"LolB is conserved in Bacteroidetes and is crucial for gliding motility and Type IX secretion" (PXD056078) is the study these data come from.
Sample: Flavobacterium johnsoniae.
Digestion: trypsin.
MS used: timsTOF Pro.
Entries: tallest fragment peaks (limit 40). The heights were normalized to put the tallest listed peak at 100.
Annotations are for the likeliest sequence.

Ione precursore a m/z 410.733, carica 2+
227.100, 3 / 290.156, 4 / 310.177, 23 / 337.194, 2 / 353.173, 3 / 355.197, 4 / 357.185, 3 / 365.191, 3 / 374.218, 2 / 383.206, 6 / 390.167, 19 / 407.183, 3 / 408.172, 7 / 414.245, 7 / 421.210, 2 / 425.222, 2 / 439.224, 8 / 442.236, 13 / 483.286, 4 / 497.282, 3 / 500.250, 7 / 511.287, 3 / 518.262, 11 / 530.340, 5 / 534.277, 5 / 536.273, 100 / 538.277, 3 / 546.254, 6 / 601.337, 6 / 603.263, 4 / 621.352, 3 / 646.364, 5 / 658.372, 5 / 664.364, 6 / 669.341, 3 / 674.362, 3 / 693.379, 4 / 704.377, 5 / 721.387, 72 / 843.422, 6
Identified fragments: y(2)+ +YK = 310.18, y(3)+ +E = 439.22, y(4)+ +P = 536.27, y(5)+ +K = 664.36, y(6)+ +G = 721.39, b(5)+ = 511.29, b(6)+ +Y = 674.36, y(3)-H2O+ = 421.21, y(4)-H2O+ = 518.26, y(5)-H2O+ = 646.36, int(KPE) = 355.20, int(PEY) = 390.17
Putative peptide: VGKPEYK (confidence 0.99)
Chemical formula: C38H61N9O11; Intensity explained: 67%; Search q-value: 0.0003; From protein: Large ribosomal subunit protein bL25 (rplY, A5FKV4); Protein positions: 159-165